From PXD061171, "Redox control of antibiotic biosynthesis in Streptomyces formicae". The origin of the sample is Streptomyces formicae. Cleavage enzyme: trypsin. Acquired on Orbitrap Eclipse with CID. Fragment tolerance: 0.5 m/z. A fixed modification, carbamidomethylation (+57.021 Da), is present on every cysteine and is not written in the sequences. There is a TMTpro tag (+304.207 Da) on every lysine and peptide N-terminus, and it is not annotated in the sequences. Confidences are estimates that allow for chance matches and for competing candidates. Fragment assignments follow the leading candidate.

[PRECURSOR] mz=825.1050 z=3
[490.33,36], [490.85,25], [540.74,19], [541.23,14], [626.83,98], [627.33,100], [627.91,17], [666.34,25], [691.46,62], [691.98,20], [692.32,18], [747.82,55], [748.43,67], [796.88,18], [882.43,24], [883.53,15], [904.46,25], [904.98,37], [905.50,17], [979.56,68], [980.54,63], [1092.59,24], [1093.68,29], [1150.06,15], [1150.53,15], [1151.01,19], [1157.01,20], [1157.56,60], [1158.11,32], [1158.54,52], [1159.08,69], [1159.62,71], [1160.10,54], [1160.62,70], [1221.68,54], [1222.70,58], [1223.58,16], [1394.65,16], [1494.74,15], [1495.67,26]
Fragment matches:
| m/z | ion |
|---|---|
| 882.43 | y8 |
| 979.56 | y9 +P |
| 490.33 | y9++ |
| 1092.59 | y10 +L |
| 1221.68 | y11 +E |
| 904.46 | y16++ |
| 666.34 | b3 +VFD |
| 540.74 | b6++ +REE |
| 626.83 | b8++ +GD |
| 691.46 | b9++ +E |
| 1494.74 | b10 +L |
| 747.82 | b10++ |
| 796.88 | b11++ +P |
| 1150.06 | b18++ |
| 883.53 | y8 M+1 |
Candidate sequences:
1. VFDREEGDELPPGVNQLVR | 0.90
PTMs: only the fixed ones
Molecular formula: C102[13C]7H174N28[15N]2O35
Calculated mass: 2472.2933 Da
Mass error: -0.1 ppm
Share of listed intensity explained: 36%
Bond coverage: 7 of 18
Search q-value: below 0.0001
Taxon: Streptomyces formicae
Measured neutral mass: 2472.293 Da
Order not shown by the fragments: V1-D3, R4-E6, G7-D8, P12-V18